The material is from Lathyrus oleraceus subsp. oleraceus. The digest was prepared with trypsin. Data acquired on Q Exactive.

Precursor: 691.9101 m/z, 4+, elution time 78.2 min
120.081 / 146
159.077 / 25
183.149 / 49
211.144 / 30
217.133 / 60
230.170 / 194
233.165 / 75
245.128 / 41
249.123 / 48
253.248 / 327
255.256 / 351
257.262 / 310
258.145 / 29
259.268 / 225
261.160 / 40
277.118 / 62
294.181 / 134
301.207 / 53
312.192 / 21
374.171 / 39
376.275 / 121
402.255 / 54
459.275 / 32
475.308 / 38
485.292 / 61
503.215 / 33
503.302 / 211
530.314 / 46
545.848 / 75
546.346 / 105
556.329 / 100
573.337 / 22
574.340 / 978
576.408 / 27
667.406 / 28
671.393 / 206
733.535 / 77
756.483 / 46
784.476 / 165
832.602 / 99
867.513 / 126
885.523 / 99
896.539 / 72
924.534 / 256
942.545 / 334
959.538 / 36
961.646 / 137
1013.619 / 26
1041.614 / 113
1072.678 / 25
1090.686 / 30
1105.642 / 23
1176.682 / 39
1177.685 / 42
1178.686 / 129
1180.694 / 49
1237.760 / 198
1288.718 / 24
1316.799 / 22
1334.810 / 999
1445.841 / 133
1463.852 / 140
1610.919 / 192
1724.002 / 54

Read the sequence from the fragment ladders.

For the precursor at m/z 691.9101 in charge state 4+, the neutral mass is 2763.611 Da.

y ladder from the C-terminus, baseline water + proton = 19.018:
y1 376.275: +357.257 = K(+229.16)
y2 733.535: +357.260 = K(+229.16)
y3 832.602: +99.067 = V
y4 961.646: +129.044 = E
y5 1090.686: +129.040 = E
y6 1237.760: +147.074 = F
y7 1334.810: +97.050 = P
y8 1463.852: +129.042 = E
y9 1610.919: +147.067 = F
y10 1724.002: +113.083 = L/I
Delta (MH+ - last y): 1040.62 = unidentified residues

b series, read from the N-terminus, beginning at a proton (1.007):
b1 301.207: +300.200 = A with the terminal +229.16
b2 402.255: +101.048 = T
b3 503.302: +101.047 = T
b4 574.340: +71.038 = A
b5 671.393: +97.053 = P
b6 784.476: +113.083 = L/I
b7 885.523: +101.047 = T
b8 942.545: +57.022 = G
b9 1041.614: +99.069 = V

We match the spectrum to [TMT6plex]-ATTAPLTGVIFEPFEEVK[TMT6plex]K[TMT6plex], calculated mass 2763.603 Da. The masses do not tell L from I, so that choice is not read from the ladders.

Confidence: 99%
Peak identities: 120.081 = imm. F; 159.077 = internal TG; 183.149 = internal PL-CO; 211.144 = internal PL; 217.133 = internal PF-CO; 230.170 = tag ion; 233.165 = internal IF-CO; 245.128 = internal PF; 249.123 = internal FE-CO; 258.145 = internal TGV; 261.160 = internal IF; 277.118 = internal FE; 294.181 = internal PLT-H2O; 301.207 = b1; 312.192 = internal PLT; 374.171 = internal FEP; 376.275 = y1; 402.255 = b2; 475.308 = a3; 485.292 = b3-H2O; 503.215 = internal EPFE; 503.302 = b3; 545.848 = y5++; 546.346 = a4; 556.329 = b4-H2O; 574.340 = b4; 671.393 = b5; 733.535 = y2; 756.483 = a6; 784.476 = b6; 832.602 = y3; 867.513 = b7-H2O; 885.523 = b7; 924.534 = b8-H2O; 942.545 = b8; 959.538 = internal PFEEVK[TMT6plex]; 961.646 = y4; 1013.619 = a9; 1041.614 = b9; 1072.678 = y5-H2O; 1090.686 = y5; 1237.760 = y6; 1316.799 = y7-H2O; 1334.810 = y7; 1445.841 = y8-H2O; 1463.852 = y8; 1610.919 = y9; 1724.002 = y10